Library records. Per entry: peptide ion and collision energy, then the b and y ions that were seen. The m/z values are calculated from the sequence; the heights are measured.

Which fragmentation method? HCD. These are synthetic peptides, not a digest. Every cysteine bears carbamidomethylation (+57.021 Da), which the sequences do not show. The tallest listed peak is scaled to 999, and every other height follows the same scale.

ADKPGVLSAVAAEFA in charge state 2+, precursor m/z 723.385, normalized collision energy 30
187.071; 13 (b2) | 237.123; 999 (y2) | 315.166; 43 (b3) | 366.166; 49 (y3) | 420.235; 43 (b9²⁺) | 437.203; 40 (y4) | 469.769; 122 (b10²⁺) | 505.287; 164 (b11²⁺) | 508.240; 40 (y5) | 540.806; 90 (b12²⁺)
568.309; 155 (b6) | 605.327; 70 (b13²⁺) | 678.862; 16 (b14²⁺) | 681.393; 97 (b7) | 768.425; 65 (b8) | 839.462; 162 (b9) | 938.531; 267 (b10) | 1009.568; 217 (b11) | 1080.605; 222 (b12) | 1131.604; 21 (y12)
1209.647; 579 (b13)

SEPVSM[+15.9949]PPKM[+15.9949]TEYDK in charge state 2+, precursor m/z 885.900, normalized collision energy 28
147.113; 55 (y1) | 217.082; 50 (b2) | 262.140; 39 (y2) | 314.135; 58 (b3) | 413.203; 57 (b4) | 500.235; 45 (b5) | 647.271; 91 (b6) | 679.802; 72 (y11²⁺) | 777.863; 999 (y13²⁺) | 1027.476; 49 (y8)
1124.529; 489 (y9) | 1358.597; 74 (y11)

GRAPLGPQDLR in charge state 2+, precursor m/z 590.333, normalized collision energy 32
175.119; 106 (y1) | 214.130; 73 (b2) | 285.167; 48 (b3) | 288.203; 999 (y2) | 325.193; 3 (b7²⁺) | 343.185; 3 (y6²⁺) | 382.220; 2 (b4) | 389.222; 5 (b8²⁺) | 399.727; 3 (y7²⁺) | 403.230; 7 (y3)
446.735; 18 (b9²⁺) | 448.253; 64 (y8²⁺) | 483.772; 21 (y9²⁺) | 495.304; 34 (b5) | 503.277; 6 (b10²⁺) | 552.325; 44 (b6) | 561.823; 7 (y10²⁺) | 628.341; 23 (y5) | 685.363; 68 (y6) | 777.437; 18 (b8)
798.447; 19 (y7) | 892.464; 608 (b9) | 895.500; 82 (y8) | 966.537; 70 (y9) | 1005.548; 22 (b10)

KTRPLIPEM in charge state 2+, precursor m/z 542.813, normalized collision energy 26
150.058; 95 (y1) | 279.101; 29 (y2) | 355.240; 34 (b6²⁺) | 376.154; 831 (y3) | 386.251; 37 (b3) | 403.766; 121 (b7²⁺) | 468.287; 269 (b8²⁺) | 489.238; 22 (y4) | 596.388; 30 (b5) | 699.375; 19 (y6)
709.472; 999 (b6) | 855.476; 23 (y7) | 935.567; 114 (b8) | 956.523; 78 (y8)